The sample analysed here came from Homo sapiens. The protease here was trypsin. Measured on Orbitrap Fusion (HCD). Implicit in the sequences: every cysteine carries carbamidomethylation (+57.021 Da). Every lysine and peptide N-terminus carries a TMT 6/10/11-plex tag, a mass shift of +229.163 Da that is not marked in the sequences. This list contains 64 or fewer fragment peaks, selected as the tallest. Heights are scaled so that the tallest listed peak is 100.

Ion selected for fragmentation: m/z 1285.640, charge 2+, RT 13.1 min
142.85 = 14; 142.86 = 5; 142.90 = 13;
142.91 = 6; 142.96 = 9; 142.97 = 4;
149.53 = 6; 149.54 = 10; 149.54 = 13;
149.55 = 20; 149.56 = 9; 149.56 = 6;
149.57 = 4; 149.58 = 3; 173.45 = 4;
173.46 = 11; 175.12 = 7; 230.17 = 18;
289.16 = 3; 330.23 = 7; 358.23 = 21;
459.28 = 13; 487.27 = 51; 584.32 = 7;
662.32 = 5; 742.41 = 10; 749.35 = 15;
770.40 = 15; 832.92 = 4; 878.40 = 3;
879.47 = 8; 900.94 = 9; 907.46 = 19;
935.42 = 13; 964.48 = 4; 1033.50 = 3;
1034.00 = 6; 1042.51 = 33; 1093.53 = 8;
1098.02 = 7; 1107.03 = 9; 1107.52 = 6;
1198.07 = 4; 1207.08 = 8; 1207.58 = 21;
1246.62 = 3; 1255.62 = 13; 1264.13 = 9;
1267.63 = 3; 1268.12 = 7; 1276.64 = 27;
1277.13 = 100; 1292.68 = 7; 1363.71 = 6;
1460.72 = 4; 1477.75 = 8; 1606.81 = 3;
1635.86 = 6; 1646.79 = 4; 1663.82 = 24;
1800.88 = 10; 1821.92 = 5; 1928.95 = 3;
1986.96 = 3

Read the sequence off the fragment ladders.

From precursor m/z 1285.640 and charge 2+, the neutral mass comes to 2569.265 Da.

y series, C-terminal end first, starting from the mass of water plus a proton (19.018):
y1 175.12: +156.10 = R
y2 289.16: +114.04 = N
y? 662.32: +373.16 = residues not identified by this step
y? 749.35: +87.03 = S
y? 878.40: +129.05 = E
y? 935.42: +57.02 = G
y? 1292.68: +357.26 = K(+229.16)
y? 1363.71: +71.03 = A
y? 1477.75: +114.04 = N
y? 1606.81: +129.06 = E
y? 1663.82: +57.01 = G
y? 1800.88: +137.06 = H
y? 1986.96: +186.08 = W
Remainder from the last y ion to MH+: 583.31 = residues not identified by this step

Starting from a proton (1.007), the b series reads from the N-terminus:
b1 358.23: +357.22 = Q with the terminal +229.16
b2 487.27: +129.04 = E
b3 584.32: +97.05 = P
b4 770.40: +186.08 = W
b5 907.46: +137.06 = H
b6 964.48: +57.02 = G
b7 1093.53: +129.05 = E
b? 1635.86: +542.33 = residues not identified by this step
b? 1821.92: +186.06 = a gap consistent with W, or A + D, or E + G

So far the sequence reads QEPWHGENAKGES<373.16>NR, with masses in place of the unread parts.

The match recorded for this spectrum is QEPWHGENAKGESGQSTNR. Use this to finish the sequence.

The gap of 373.16 is GQST, calculated 373.160.
Total: 2569.268 Da calculated, 2569.265 Da from the precursor.

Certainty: 99%
Marked peaks: 175.12 y1 | 289.16 y2 | 662.32 y6 | 749.35 y7 | 878.40 y8 | 935.42 y9 | 1292.68 y10 | 1363.71 y11 | 1477.75 y12 | 1606.81 y13 | 1663.82 y14 | 1800.88 y15 | 900.94 y15(2+) | 1986.96 y16 | 1042.51 y17(2+) | 1107.03 y18(2+) | 358.23 b1 | 487.27 b2 | 584.32 b3 | 770.40 b4 | 907.46 b5 | 964.48 b6 | 1093.53 b7 | 1635.86 b10 | 1821.92 b12 | 1460.72 y12-17 | 1646.79 y14-17 | 1033.50 y17-18(2+) | 1034.00 y17-17(2+) | 1098.02 y18-18(2+) | 330.23 a1 | 459.28 a2 | 742.41 a4 | 879.47 a5 | 1276.64 p-18(2+) | 1277.13 p-17(2+) | 230.17 intact tag